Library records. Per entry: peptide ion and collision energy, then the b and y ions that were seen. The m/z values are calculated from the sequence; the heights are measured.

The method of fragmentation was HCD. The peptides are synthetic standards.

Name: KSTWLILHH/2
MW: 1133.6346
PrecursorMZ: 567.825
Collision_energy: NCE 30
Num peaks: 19
156.077 100 y1
216.134 8 b2
293.136 19 y2
317.182 3 b3
406.220 16 y3
409.737 1 y6++
460.261 3 y7++
490.290 3 b8++
503.261 3 b4
503.777 3 y8++
519.304 14 y4
616.345 6 b5
632.388 16 y5
729.429 10 b6
818.467 12 y6
842.513 11 b7
919.515 15 y7
979.572 31 b8
1006.547 23 y8

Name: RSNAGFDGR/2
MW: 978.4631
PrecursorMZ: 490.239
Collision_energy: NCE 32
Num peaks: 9
175.119 26 y1
215.114 7 b4++
232.140 100 y2
347.167 7 y3
486.242 9 b5
633.310 12 b6
748.337 89 b7
805.359 7 b8
823.369 11 y8

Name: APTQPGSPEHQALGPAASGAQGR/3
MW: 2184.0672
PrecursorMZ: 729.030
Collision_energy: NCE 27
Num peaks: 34
169.097 8 b2
175.119 2 y1
270.145 6 b3
398.203 26 b4
407.712 13 y9++
436.223 4 y10++
488.258 4 y5
492.765 2 y11++
501.736 5 b10++
552.278 2 b6
565.765 19 b11++
575.290 10 y6
601.283 28 b12++
639.310 3 b7
646.327 7 y7
657.826 13 b13++
660.842 4 y14++
686.336 10 b14++
717.364 5 y8
770.381 4 b16++
773.890 10 y16++
805.900 2 b17++
814.417 25 y9
817.406 4 y17++
845.916 4 y18++
871.438 40 y10
894.443 100 y19++
958.472 2 y20++
984.522 14 y11
1002.464 3 b10
1008.996 9 y21++
1055.559 10 y12
1183.618 2 y13
1371.665 2 b14

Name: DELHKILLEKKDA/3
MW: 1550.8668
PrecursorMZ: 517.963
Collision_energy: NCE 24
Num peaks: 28
205.082 7 y2
245.077 56 b2
295.661 3 y5++
312.161 4 b5++
333.177 7 y3
352.203 15 y6++
358.161 6 b3
368.703 15 b6++
408.745 17 y7++
425.245 38 b7++
461.272 15 y4
465.287 7 y8++
481.787 28 b8++
495.220 9 b4
529.334 34 y9++
546.308 9 b9++
590.314 27 y5
597.864 85 y10++
610.356 5 b10++
623.315 11 b5
654.406 100 y11++
674.403 18 b11++
703.398 34 y6
731.917 6 b12++
736.399 13 b6
816.483 13 y7
849.483 4 b7
1091.609 3 b9

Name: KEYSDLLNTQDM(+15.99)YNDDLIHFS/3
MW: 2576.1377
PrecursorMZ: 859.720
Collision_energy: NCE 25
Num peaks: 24
253.118 12 y2
258.145 16 b2
390.177 97 y3
482.243 14 b8++
503.261 26 y4
532.767 26 b9++
616.345 16 y5
623.267 25 b5
635.774 18 y10++
654.309 36 b11++
727.827 11 b12++
731.372 27 y6
736.351 71 b6
807.841 25 y13++
846.399 50 y7
849.435 100 b7
864.862 36 y14++
960.442 73 y8
963.478 66 b8
1064.526 28 b9
1123.505 48 y9
1192.584 13 b10
1385.568 30 y11
1454.647 15 b12

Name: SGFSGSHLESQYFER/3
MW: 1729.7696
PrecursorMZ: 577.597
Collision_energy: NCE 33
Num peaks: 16
145.061 26 b2
175.119 53 y1
226.119 9 y3++
292.129 13 b3
304.162 8 y2
451.230 23 y3
604.788 29 y9++
614.293 29 y4
648.304 9 y10++
676.815 21 y11++
720.331 100 y12++
793.865 29 y13++
822.376 25 y14++
829.384 34 y6
958.427 57 y7
1071.510 37 y8

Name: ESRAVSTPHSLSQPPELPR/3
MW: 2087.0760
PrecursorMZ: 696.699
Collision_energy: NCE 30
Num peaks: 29
175.119 3 y1
272.172 4 y2
306.179 1 y5++
354.706 24 y6++
366.188 1 b7++
385.256 7 y3
414.714 1 b8++
483.244 34 b9++
526.760 50 b10++
543.289 2 b5
583.302 17 b11++
611.351 13 y5
626.818 23 b12++
630.321 4 b6
679.365 11 y12++
690.847 29 b13++
708.404 100 y6
731.368 27 b7
739.373 4 b14++
836.462 15 y7
852.421 1 b16++
908.963 1 b17++
923.495 37 y8
965.480 6 b9
1036.579 16 y9
1123.611 24 y10
1252.628 1 b12
1260.670 3 y11
1380.687 5 b13

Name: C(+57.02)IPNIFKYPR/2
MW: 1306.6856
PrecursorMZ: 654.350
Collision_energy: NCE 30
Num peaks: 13
175.119 5 y1
272.172 4 y2
274.122 19 b2
435.235 6 y3
469.266 6 y7++
517.793 100 y8++
563.330 4 y4
574.335 1 y9++
598.302 1 b5
710.398 14 y5
823.482 6 y6
937.525 7 y7
1034.578 94 y8

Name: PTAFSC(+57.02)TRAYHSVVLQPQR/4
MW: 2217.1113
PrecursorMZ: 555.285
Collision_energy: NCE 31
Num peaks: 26
175.119 28 y1
199.108 27 b2
200.619 9 y3++
270.145 7 b3
400.230 100 y3
431.533 20 b11+++
460.544 53 b12+++
461.216 11 b8++
493.566 26 b13+++
526.589 21 b14+++
528.289 48 y4
578.266 12 b10++
601.309 5 y15+++
641.373 80 y5
646.796 25 b11++
650.332 18 y16+++
674.011 26 y17+++
690.312 40 b12++
707.693 40 y18+++
739.846 20 b13++
740.441 71 y6
789.380 12 b14++
839.510 13 y7
901.460 17 y15++
926.542 14 y8
974.994 7 y16++